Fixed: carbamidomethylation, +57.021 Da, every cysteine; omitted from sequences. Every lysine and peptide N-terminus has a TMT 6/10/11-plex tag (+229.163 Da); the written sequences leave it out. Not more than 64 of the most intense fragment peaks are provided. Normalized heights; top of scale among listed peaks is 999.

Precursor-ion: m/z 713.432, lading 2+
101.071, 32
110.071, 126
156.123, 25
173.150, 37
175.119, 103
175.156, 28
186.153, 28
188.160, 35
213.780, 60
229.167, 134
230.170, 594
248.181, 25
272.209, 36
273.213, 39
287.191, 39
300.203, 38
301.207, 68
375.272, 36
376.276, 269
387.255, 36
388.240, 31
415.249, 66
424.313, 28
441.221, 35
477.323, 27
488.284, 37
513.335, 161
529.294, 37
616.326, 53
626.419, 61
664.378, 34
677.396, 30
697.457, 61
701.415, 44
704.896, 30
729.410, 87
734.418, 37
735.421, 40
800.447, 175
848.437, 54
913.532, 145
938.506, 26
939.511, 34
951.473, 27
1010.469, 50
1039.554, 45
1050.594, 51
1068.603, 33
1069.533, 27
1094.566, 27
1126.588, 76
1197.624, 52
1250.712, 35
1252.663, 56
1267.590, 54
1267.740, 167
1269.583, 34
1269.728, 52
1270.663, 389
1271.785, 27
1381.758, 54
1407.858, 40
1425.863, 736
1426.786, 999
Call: GQNSLALHK - firm
Modified residues: only the fixed ones
Elemental formula: C57[13C]8H110N16[15N]2O17
Calculated mass: 1424.8505 Da
Backbone bonds with an ion: 8 of 8
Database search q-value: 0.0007
Source protein: Ras-related protein Ral-A (RALA, P11233)
Residues whose order the peaks leave open: none
Fragment ions:
1425.863: prec
230.170: intact tag
376.276: y1
800.447: b6
513.335: y2
913.532: b7
110.071: imm(H)
729.410: b5
415.249: b2
626.419: y3
697.457: y4
616.326: b4
1050.594: b8
701.415: a5
287.191: b1
529.294: b3
387.255: a2
101.071: imm(Q)

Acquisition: In terms of species, the sample is from Homo sapiens. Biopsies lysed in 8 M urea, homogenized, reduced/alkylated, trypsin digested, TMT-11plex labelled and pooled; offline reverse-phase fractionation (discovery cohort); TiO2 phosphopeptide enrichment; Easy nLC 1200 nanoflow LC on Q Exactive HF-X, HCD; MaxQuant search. The sample: material: esophageal biopsy; multiplexed: Barrett's esophagus, paired adjacent normal and non-Barrett's control biopsies. Protease for the digest: trypsin. MS/MS acquired on Q Exactive HF-X. Processing: isotope clusters collapsed and converted to charge 1; other peaks left as measured.